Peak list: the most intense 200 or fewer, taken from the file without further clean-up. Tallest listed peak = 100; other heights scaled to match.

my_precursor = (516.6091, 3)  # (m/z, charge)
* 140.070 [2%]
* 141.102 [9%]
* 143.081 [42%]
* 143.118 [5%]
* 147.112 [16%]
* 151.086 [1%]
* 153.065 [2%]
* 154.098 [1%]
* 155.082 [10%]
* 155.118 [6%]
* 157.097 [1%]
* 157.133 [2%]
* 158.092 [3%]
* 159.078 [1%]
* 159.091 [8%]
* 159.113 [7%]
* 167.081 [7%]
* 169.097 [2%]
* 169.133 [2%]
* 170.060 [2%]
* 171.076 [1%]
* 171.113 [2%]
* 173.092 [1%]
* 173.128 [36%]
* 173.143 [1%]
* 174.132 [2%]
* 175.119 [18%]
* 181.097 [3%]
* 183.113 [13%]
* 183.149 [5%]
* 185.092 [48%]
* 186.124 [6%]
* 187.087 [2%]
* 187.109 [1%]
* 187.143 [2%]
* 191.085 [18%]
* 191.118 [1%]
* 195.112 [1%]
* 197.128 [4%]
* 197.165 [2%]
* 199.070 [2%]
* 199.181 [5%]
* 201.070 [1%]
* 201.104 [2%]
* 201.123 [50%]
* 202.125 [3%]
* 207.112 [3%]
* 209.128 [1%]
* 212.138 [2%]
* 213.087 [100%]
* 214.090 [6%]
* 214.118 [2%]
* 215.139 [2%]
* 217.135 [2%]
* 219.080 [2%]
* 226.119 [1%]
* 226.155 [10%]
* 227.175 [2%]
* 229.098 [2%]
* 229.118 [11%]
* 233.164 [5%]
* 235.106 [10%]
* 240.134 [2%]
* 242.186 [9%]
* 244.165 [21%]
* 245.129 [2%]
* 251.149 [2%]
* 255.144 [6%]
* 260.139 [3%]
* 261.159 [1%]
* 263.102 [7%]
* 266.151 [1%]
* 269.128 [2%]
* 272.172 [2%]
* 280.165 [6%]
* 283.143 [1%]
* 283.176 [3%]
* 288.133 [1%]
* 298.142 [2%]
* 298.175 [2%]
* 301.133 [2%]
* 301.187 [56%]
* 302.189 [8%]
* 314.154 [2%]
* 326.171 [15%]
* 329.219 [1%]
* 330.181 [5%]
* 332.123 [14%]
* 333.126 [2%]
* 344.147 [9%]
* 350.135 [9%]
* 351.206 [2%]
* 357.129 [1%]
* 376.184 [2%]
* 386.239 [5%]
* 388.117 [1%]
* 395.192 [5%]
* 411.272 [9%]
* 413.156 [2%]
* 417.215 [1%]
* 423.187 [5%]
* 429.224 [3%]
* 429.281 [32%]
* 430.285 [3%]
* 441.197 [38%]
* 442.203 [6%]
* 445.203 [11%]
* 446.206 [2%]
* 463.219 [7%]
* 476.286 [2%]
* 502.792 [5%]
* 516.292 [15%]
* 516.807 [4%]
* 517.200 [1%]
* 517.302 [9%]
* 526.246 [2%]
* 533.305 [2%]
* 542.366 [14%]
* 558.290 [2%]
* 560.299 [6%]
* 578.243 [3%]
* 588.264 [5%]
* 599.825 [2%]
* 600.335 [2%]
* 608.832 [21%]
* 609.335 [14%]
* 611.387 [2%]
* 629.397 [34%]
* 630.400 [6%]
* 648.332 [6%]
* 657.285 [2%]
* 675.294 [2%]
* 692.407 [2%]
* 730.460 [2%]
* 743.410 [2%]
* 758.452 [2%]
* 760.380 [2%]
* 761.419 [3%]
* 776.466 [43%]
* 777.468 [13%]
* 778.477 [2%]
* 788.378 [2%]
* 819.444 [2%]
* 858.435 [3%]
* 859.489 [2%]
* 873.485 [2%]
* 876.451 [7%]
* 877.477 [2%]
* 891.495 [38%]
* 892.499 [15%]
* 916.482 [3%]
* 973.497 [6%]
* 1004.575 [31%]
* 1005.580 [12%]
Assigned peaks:
m/z 147.112: y1
m/z 244.165: y2
m/z 301.187: y3
m/z 429.281: y4
m/z 542.366: y5
m/z 629.397: y6
m/z 776.466: y7
m/z 891.495: y8
m/z 1004.575: y9
m/z 502.792: y9^2+
m/z 608.832: y11^2+
m/z 201.123: b2
m/z 226.155: y2-18
m/z 283.176: y3-18
m/z 411.272: y4-18
m/z 611.387: y6-18
m/z 758.452: y7-18
m/z 873.485: y8-18
m/z 599.825: y11-18^2+
m/z 183.113: b2-18
m/z 314.154: b3-18
m/z 173.128: a2
m/z 155.082: internal GP
m/z 185.092: internal PD-28
m/z 186.124: internal KG
m/z 191.085: internal SM-28
m/z 201.070: internal SM-18
m/z 201.104: internal MP-28
m/z 207.112: internal FS-28
m/z 213.087: internal PD
m/z 219.080: internal SM
m/z 229.098: internal MP
m/z 229.118: internal DL
m/z 235.106: internal FS
m/z 242.186: internal LK
m/z 263.102: internal DF
m/z 326.171: internal PDL
m/z 329.219: internal SLK
m/z 332.123: internal DFS-18
m/z 344.147: internal DLD
m/z 350.135: internal DFS
m/z 376.184: internal LDF
m/z 386.239: internal SLKG
m/z 441.197: internal PDLD
m/z 463.219: internal LDFS
m/z 476.286: internal FSLK
m/z 588.264: internal PDLDF
m/z 675.294: internal PDLDFS
m/z 174.132: a2 iso1
m/z 202.125: b2 iso1
m/z 214.090: internal PD iso1
m/z 302.189: y3 iso1
m/z 333.126: internal DFS-18 iso1
m/z 430.285: y4 iso1
m/z 442.203: internal PDLD iso1
m/z 609.335: y11^2+ iso1
m/z 630.400: y6 iso1
m/z 777.468: y7 iso1
m/z 778.477: y7 iso2
m/z 892.499: y8 iso1
m/z 1005.580: y9 iso1
Matches:
1) ISMPDLDFSLKGPK: 99%
Mods: none | Elemental formula: C70H114N16O21S | Precursor mass error: -0.7 ppm | Backbone bonds with an ion: 11 of 13 | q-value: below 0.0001 | Protein match: AHNAK nucleoprotein (AHNAK, A0A3Q2HJF2) | Neutral mass: 1546.805 Da

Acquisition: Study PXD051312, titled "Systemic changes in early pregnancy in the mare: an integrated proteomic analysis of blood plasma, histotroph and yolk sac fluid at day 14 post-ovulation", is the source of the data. Sample organism: Equus caballus. Protease for the digest: trypsin. The method of fragmentation was HCD.